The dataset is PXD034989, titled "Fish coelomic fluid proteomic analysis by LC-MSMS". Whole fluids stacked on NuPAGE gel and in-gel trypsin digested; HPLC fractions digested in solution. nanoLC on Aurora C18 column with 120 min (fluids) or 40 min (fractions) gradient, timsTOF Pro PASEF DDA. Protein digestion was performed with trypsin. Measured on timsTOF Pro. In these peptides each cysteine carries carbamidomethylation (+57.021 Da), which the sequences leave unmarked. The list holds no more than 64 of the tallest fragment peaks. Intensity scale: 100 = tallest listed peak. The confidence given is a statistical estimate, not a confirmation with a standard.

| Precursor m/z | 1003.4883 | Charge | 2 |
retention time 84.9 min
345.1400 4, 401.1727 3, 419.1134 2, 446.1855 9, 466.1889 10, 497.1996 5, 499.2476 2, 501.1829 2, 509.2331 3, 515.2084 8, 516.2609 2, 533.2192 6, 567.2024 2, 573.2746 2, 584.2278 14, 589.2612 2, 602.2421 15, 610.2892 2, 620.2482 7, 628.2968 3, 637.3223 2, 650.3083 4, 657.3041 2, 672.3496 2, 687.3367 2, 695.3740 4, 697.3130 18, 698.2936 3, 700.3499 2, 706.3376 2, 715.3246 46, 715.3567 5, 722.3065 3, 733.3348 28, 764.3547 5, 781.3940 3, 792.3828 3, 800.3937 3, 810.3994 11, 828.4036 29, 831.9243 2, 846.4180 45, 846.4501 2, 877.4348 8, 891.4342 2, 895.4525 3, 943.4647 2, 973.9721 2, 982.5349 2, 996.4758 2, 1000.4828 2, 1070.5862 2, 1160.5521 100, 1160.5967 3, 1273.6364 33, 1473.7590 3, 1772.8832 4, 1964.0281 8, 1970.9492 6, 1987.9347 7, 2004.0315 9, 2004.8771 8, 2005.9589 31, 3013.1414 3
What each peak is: 466.1889 y3 +MCR, 650.3083 y5 +AI, 764.3547 y6 +N, 877.4348 y7 +L, 1160.5521 y10 +PAD, 1273.6364 y11 +L, 637.3223 y11++, 1473.7590 y13 +SI, 895.4525 y16++ +QTS, 345.1400 b3 +DTQ, 446.1855 b4 +T, 533.2192 b5 +S, 620.2482 b6 +S, 733.3348 b7 +I, 846.4180 b8 +L, 943.4647 b9 +P, 515.2084 b5-H2O, 602.2421 b6-H2O, 715.3246 b7-H2O, 828.4036 b8-H2O, 2005.9589 parent
Best match: DTQTSSILPADLNAIMCR
Probability correct: 0.99
Formula: C82H140N24O30S2
Intensity explained: 70%
Bond coverage: 12 of 17
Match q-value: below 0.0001